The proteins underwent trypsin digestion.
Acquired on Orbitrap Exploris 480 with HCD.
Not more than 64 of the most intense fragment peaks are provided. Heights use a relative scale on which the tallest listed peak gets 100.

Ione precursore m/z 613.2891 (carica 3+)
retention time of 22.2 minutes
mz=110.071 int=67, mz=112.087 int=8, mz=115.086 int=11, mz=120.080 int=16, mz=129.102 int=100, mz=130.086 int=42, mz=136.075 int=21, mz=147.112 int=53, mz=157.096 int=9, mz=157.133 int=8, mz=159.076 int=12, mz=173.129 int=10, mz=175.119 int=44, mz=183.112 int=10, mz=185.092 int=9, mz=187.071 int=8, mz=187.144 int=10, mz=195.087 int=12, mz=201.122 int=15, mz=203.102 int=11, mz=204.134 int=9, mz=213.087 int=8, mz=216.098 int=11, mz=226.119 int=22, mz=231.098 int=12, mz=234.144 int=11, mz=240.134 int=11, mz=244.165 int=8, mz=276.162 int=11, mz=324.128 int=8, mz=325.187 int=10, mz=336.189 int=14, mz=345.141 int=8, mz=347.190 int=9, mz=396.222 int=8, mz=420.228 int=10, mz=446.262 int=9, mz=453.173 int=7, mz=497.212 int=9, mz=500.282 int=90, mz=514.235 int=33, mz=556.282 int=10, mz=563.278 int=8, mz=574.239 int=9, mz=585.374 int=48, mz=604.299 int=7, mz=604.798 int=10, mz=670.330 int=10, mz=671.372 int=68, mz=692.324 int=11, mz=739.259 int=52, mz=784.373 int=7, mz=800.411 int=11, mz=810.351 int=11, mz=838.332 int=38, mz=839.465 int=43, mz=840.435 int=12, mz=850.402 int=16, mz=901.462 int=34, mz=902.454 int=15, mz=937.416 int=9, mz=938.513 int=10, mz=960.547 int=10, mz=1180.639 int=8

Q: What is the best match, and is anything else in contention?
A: GHEENGDVVTEPQVAEK [0.99]

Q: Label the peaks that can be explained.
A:
110.071  immonium H
129.102  y1-H2O
130.086  y1-NH3
147.112  y1
195.087  b2
324.128  b3
325.187  int(PQV)
336.189  y6^2+
347.190  y3
396.222  int(PQVA)
446.262  y4
453.173  b4
671.372  y6
739.259  b7
800.411  y7
838.332  b8
901.462  y8

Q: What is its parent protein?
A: ATP-binding cassette sub-family F member 2 (ABCF2, Q9UG63), residues 26 to 42.

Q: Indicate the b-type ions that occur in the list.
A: b2, b3, b4, b7 and b8.